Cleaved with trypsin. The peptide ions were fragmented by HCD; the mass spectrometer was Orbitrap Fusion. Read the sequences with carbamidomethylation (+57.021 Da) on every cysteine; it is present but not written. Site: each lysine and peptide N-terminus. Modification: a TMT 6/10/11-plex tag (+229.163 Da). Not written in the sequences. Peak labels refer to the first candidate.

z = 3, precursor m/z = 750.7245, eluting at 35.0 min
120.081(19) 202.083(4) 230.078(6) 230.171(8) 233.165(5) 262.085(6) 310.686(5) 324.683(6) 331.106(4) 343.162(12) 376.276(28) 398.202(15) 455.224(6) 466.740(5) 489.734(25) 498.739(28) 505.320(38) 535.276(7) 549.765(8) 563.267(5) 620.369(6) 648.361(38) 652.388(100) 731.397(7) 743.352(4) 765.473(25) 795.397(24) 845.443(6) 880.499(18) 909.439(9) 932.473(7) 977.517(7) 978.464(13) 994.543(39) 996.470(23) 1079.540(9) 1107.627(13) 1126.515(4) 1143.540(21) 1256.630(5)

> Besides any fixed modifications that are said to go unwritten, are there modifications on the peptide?
Reportable modification: yes; oxidation on M2 and oxidation on M5.

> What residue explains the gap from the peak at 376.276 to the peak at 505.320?
Difference 129.044, in line with glutamate (E) (residue mass 129.043).

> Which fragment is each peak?
376.276: y1 +K
505.320: y2 +E
652.388: y3 +F
765.473: y4 +I
880.499: y5 +D
994.543: y6 +N
1107.627: y7 +I
535.276: b3 +AM[Oxidation]S
648.361: b4 +I
795.397: b5 +M[Oxidation]
909.439: b6 +N
996.470: b7 +S
1143.540: b8 +F
1256.630: b9 +I
977.517: y6-NH3
731.397: b5-CH4SO
845.443: b6-CH4SO
932.473: b7-CH4SO
978.464: b7-H2O
1079.540: b8-CH4SO
1126.515: b8-NH3
620.369: a4
202.083: int(NS)
230.078: int(ND)
262.085: int(M[Oxidation]N)
343.162: int(IND)
120.081: immonium F
230.171: cleaved tag

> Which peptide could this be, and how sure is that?
AM[Oxidation]SIM[Oxidation]NSFINDIFEK
Probability correct: 0.99
Not ruled out: none

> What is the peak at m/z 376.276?
Ion: y1. m/z: 376.276. Corresponds to the last residue (K), charge 1+.

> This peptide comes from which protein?
Histone H2B.3 (P54346), residues 87 to 101 (other genes whose proteins hold it: 18).